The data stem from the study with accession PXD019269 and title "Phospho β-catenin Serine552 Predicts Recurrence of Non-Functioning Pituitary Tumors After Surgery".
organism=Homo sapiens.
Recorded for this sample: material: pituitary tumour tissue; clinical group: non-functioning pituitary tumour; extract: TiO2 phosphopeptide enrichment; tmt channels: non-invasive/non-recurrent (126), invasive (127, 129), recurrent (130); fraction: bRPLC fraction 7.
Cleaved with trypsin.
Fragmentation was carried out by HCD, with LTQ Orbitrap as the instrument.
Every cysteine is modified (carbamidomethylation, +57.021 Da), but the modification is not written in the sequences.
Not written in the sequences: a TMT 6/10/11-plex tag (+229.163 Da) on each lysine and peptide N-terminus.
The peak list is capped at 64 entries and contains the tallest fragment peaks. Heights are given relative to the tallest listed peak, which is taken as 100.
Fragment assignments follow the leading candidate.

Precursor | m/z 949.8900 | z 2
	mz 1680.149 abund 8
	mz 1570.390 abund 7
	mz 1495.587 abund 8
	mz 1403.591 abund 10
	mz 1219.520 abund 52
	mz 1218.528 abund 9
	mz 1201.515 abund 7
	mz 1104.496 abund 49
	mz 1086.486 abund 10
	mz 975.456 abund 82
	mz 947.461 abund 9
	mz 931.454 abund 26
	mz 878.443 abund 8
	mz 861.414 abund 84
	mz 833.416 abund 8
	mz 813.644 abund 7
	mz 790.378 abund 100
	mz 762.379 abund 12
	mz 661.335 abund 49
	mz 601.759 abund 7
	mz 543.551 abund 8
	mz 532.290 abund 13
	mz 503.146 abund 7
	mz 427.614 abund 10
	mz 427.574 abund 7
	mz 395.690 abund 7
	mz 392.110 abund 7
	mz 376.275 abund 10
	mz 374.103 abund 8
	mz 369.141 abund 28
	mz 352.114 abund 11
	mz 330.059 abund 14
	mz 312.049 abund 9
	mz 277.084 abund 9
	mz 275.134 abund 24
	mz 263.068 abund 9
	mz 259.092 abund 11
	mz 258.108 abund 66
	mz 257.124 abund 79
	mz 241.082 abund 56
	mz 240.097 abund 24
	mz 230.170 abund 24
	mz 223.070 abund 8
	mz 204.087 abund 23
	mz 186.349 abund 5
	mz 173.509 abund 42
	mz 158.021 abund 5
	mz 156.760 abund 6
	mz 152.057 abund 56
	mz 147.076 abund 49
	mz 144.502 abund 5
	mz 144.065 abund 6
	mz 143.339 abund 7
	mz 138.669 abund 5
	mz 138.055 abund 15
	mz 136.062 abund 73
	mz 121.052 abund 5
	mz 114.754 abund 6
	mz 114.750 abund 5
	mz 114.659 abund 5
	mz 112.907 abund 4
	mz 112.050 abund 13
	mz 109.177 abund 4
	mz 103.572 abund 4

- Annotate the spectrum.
  y1+ +Q	147.076
y2+ +Q	275.134
b4+	532.290
b5+ +E	661.335
b6+ +E	790.378
b7+ +A	861.414
b8+ +N	975.456
b9+ +E	1104.496
b10+ +D	1219.520
y2-H2O+	257.124
y2-NH3+	258.108
b9-H2O+	1086.486
b10-H2O+	1201.515
a6+	762.379
a7+	833.416
a8+	947.461
internal-EE-H2O	241.082
internal-EE	259.092
internal-DM(ox)	263.068
internal-M(ox)E	277.084
internal-EDM(ox)-H2O	374.103
internal-EDM(ox)	392.110
intact tag	230.170

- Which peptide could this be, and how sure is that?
  GSGTEEANEDM(ox)EEQQ (confidence 99%)

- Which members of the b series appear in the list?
  b4, b5, b6, b7, b8, b9 and b10.

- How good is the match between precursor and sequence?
  The theoretical m/z is 949.8916, which gives an error of -1.7 ppm.